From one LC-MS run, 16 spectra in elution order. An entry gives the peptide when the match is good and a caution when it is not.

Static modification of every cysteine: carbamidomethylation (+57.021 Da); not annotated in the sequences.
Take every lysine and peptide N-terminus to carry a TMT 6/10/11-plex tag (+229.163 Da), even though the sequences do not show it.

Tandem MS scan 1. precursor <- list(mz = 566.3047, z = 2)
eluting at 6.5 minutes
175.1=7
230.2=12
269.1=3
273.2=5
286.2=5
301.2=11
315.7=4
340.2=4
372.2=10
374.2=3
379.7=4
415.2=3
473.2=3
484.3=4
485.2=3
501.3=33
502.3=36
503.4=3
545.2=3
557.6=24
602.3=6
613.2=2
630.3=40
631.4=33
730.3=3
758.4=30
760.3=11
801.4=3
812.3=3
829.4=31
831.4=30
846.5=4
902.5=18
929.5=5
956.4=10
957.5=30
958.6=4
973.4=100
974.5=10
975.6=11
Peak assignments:
175.1  y1
501.3  y4
730.3  y6
829.4  b6
957.5  b7
286.2  y2-NH3
484.3  y4-NH3
374.2  a2
801.4  a6
929.5  a7
557.6  parent-H2O++
958.6  b7 isotope
Call: GDTQTPQR
Confidence: medium, 65%

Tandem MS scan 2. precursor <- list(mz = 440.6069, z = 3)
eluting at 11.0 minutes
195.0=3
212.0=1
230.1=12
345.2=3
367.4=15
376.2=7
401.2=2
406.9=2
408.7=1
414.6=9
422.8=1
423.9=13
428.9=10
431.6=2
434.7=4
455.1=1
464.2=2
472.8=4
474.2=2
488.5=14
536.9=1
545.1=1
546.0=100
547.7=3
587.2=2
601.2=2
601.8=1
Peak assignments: none
Call: unassigned

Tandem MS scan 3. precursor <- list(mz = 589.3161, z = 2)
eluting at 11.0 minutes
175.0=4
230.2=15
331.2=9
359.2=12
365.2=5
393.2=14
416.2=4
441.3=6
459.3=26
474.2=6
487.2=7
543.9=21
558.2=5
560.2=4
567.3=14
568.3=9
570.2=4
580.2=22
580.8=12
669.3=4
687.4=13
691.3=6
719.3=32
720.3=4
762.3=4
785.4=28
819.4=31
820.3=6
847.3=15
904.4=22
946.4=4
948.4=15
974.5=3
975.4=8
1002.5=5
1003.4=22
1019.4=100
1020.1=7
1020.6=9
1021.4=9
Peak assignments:
175.0  y1
691.3  y6
762.3  y7
819.4  y8
359.2  b1
416.2  b2
487.2  b3
687.4  b5
847.3  b6
904.4  b7
1003.4  b8
474.2  y4-NH3
570.2  b4-H2O
669.3  b5-H2O
459.3  a3
560.2  a4
975.4  a8
331.2  y3 or a1
580.2  parent-H2O++
820.3  y8 isotope
Call: EGATVCGVR
Confidence: fairly high, 95%
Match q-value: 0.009 | Order not fixed by the main ion series: T4-V5

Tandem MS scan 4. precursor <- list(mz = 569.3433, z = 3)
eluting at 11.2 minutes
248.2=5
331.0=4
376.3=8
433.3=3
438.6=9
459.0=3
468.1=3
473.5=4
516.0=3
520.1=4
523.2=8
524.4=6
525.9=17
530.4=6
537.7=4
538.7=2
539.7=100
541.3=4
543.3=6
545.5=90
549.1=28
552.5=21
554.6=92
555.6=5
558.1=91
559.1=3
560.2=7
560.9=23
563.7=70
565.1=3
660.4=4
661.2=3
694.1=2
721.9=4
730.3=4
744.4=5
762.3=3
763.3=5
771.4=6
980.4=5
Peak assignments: none
Call: no confident match

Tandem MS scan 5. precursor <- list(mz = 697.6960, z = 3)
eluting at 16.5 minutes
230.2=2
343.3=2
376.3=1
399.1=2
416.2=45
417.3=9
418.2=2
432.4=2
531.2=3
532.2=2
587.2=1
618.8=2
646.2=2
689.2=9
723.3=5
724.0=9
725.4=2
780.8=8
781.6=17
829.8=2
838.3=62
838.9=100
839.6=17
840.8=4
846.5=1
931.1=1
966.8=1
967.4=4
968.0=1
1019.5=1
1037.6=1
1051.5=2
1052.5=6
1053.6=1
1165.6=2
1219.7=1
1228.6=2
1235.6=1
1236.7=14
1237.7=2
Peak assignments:
416.2  y4
531.2  y5
1228.6  y12
432.4  b6++
723.3  b12++
780.8  b13++
838.9  b14++
689.2  b5-H2O
417.3  y4 isotope
Call: AYSGVRPLVASDDDPSGR
Confidence: fairly high, 85%
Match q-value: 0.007 | Order not fixed by the main ion series: A1-R6, P7-D12, P15-R18

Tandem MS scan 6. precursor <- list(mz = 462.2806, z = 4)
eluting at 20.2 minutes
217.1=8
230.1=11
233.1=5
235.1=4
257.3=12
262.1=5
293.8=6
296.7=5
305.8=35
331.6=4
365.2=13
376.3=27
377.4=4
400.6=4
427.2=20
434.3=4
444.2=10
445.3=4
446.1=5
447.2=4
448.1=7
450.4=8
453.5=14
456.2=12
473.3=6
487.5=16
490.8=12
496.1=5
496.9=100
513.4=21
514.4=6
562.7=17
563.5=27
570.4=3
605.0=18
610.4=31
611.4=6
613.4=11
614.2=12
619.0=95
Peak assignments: none
Call: unknown

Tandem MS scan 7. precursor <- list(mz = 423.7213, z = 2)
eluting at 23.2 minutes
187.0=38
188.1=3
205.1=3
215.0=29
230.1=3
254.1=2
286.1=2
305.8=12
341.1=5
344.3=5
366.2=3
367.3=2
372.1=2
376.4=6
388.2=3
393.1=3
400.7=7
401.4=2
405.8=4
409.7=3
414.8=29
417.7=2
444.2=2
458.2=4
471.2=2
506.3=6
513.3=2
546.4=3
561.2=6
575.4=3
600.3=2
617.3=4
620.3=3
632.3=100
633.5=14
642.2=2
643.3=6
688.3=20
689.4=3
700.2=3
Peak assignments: none
Call: none found

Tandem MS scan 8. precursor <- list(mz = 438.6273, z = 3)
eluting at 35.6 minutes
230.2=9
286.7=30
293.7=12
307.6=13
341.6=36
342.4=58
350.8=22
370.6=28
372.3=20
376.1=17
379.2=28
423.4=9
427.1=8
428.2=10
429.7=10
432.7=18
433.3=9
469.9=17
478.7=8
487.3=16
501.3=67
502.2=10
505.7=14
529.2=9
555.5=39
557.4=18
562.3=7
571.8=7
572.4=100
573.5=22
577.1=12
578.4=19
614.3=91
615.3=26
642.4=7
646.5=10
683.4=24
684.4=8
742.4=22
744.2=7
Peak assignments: none
Call: no confident match

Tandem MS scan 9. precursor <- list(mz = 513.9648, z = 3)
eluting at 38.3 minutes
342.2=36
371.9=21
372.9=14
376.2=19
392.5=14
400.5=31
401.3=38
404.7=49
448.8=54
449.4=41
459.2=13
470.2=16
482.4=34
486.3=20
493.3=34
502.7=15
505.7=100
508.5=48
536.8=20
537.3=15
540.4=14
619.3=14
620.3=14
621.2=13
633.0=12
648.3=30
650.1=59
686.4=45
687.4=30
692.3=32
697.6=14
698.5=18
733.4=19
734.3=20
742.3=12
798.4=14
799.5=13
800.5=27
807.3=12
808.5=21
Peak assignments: none
Call: no reliable match

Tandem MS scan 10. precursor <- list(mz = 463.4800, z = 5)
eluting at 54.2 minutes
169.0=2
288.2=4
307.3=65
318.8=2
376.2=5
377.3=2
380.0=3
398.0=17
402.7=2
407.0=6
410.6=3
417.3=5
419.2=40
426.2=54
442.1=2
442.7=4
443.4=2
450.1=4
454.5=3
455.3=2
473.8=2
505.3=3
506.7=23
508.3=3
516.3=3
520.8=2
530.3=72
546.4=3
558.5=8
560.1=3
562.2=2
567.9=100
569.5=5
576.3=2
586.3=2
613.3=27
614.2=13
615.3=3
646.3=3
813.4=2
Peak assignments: none
Call: unidentified

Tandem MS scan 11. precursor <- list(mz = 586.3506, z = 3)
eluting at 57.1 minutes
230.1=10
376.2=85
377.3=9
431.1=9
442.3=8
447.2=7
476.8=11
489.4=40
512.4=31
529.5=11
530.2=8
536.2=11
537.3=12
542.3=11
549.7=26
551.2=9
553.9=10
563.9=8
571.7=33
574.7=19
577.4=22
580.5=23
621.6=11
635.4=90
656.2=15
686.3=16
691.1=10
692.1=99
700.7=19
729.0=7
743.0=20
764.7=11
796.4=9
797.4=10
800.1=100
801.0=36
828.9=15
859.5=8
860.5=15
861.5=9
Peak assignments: none
Call: not identified

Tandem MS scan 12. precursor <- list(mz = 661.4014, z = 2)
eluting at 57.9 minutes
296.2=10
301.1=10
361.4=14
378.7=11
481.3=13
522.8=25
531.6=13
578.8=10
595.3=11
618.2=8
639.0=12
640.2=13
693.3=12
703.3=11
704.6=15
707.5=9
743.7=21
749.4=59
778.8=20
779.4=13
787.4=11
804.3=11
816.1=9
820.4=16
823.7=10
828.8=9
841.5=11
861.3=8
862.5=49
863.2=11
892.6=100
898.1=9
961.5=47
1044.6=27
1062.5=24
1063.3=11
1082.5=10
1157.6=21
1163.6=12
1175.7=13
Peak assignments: none
Call: not identified

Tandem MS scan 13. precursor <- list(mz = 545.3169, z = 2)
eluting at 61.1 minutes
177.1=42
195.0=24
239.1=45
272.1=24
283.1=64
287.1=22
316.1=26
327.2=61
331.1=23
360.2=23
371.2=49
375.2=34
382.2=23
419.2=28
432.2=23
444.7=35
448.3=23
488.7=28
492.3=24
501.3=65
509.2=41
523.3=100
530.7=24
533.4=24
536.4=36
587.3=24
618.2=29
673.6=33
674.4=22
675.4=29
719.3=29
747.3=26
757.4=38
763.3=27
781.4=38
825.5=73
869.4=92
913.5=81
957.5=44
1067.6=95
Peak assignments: none
Call: no confident match

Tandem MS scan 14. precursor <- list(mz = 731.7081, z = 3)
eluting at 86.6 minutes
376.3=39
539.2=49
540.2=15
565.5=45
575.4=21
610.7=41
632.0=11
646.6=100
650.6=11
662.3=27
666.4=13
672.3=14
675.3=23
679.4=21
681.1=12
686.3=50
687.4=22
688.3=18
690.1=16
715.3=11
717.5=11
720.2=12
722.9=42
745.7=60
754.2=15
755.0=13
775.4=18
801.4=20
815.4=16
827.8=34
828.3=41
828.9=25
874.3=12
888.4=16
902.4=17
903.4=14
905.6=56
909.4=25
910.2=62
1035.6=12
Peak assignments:
376.3  y1
539.2  y2
686.3  y3
815.4  y4
902.4  y5
672.3  b4
874.3  b6
575.4  b8++
610.7  b9++
646.6  b10++
690.1  b11++
754.2  b12++
828.3  b13++
909.4  b14++
540.2  y2 isotope
687.4  y3 isotope
Call: DITLAMDCAASEFYK
Confidence: fairly high, 90%
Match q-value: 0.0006 | Order not fixed by the main ion series: D1-L4, A5-M6, D7-C8

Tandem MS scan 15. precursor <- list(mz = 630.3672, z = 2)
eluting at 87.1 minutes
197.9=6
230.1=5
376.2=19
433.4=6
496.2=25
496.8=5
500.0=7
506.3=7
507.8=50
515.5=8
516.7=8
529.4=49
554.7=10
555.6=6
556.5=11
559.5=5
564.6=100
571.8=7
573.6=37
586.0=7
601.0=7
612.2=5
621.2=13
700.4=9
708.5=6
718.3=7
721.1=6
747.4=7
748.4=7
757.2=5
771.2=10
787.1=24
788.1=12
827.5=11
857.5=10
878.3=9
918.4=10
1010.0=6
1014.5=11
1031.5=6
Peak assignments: none
Call: unassigned

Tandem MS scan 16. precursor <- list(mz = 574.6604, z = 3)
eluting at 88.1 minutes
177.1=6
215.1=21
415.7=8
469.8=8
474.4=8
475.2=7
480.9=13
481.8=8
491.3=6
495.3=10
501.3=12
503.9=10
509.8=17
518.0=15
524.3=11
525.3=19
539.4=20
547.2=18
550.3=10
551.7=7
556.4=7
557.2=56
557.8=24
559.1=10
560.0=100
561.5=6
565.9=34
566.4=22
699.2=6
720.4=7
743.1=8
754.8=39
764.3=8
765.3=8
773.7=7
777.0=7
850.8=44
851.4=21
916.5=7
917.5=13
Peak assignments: none
Call: no peptide assigned

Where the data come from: Species sampled: Escherichia coli. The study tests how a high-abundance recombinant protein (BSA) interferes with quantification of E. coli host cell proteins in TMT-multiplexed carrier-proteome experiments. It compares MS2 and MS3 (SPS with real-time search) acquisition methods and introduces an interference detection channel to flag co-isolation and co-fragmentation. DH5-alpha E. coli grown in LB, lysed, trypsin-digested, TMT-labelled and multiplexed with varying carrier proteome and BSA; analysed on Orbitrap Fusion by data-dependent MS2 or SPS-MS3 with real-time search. The protein sample was treated with trypsin for digestion. The measurements used Orbitrap Fusion as the mass spectrometer and CID for fragmentation. Expect fragment mass errors of up to 0.5 m/z.